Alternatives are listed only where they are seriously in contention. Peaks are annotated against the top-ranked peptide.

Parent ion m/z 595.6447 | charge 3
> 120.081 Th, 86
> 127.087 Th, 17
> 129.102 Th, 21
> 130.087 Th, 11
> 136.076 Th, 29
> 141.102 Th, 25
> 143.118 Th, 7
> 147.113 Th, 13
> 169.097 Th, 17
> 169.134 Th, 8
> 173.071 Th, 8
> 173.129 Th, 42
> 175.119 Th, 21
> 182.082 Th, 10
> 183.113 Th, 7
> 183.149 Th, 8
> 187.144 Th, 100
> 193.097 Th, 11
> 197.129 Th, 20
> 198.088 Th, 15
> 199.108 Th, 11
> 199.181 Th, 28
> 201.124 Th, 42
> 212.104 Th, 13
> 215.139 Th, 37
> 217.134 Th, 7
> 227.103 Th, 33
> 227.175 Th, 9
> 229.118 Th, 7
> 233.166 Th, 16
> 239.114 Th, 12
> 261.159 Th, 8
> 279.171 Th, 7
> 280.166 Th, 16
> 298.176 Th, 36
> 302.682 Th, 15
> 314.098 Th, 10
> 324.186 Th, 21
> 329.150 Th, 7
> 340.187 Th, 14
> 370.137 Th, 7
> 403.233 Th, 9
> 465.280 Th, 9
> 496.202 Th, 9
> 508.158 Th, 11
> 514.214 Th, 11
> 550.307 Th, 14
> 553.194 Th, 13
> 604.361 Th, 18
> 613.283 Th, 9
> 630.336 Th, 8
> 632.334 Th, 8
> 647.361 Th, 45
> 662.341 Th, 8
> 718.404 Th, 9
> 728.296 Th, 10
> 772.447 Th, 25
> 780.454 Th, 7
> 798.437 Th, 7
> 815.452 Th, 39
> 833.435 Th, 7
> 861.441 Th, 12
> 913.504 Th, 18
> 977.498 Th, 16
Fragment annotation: {"y1 +R": 175.119, "y4 +FK[Carbamyl]G": 550.307, "y5 +P": 647.361, "y5^2+": 324.186, "y6 +A": 718.404, "y7 +P": 815.452, "b2 +TV": 201.124, "y5-17": 630.336, "y7-17": 798.437, "y15-18^2+": 833.435, "b2-18": 183.113, "b5-18": 514.214, "b6-18": 613.283, "a2": 173.129, "internal-PEL": 340.187, "F immonium": 120.081}
Shortlist:
1. TVEDSVPELPAPFK[Carbamyl]GR [40%]
2. anything else [60%]

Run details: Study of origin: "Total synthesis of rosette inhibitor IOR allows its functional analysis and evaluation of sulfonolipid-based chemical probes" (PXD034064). For digestion, trypsin was used.